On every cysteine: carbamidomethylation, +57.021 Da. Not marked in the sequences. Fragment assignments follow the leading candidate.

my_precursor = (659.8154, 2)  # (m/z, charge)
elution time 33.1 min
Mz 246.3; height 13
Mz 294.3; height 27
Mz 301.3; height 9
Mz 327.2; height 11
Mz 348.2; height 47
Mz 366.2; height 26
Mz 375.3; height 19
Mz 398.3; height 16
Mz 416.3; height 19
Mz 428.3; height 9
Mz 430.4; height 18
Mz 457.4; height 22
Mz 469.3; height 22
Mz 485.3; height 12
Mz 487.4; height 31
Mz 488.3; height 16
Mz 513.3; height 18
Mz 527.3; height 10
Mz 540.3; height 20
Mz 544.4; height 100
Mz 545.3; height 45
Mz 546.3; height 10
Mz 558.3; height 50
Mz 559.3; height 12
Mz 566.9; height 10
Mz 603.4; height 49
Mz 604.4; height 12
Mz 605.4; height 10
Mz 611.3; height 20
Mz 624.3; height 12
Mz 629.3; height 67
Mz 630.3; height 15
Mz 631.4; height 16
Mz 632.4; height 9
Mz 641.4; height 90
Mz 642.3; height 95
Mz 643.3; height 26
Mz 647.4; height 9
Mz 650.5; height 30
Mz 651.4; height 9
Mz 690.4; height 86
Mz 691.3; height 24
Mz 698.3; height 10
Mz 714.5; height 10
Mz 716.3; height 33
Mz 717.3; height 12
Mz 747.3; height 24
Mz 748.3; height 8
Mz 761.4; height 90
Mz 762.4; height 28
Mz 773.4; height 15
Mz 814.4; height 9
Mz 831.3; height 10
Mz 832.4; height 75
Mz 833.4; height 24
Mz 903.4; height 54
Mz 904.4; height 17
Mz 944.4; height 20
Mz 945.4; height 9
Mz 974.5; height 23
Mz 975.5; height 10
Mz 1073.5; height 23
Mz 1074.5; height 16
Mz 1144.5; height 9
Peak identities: y2 (246.3) | y3 (375.3) | y4 (488.3) | y5 (603.4) | y6 (690.4) | y7 (761.4) | y8 (832.4) | y9 (903.4) | y10 (974.5) | y12++ (566.9) | b5 (416.3) | b6 (487.4) | b7 (558.3) | b8 (629.3) | b9 (716.3) | b10 (831.3) | b11 (944.4) | b12 (1073.5) | b13 (1144.5) | b4-H2O (327.2) | b6-H2O (469.3) | b7-H2O (540.3) | b8-H2O (611.3) | b9-H2O (698.3) | precursor-H2O++ (650.5) | b7 13C (559.3) | y5 13C (604.4) | b8 13C (630.3) | y6 13C (691.3) | b9 13C (717.3) | y7 13C (762.4) | y8 13C (833.4) | y9 13C (904.4) | b11 13C (945.4) | y10 13C (975.5) | b12 13C (1074.5)
First choice: DASAAAAASDLEAR [near certain]
PTMs: none; Molecular formula: C52H87N17O23; Explained intensity: 58%; Bond coverage: 11 of 13; Protein's organism: Chlamydomonas reinhardtii

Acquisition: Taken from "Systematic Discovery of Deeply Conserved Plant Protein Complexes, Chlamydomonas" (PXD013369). Source species: Chlamydomonas reinhardtii. Sample details: run type: fraction series; material: whole cells; fraction: 50. Proteins were cut into peptides with trypsin. Fragmentation method: CID. Fragment tolerance: 0.5 m/z.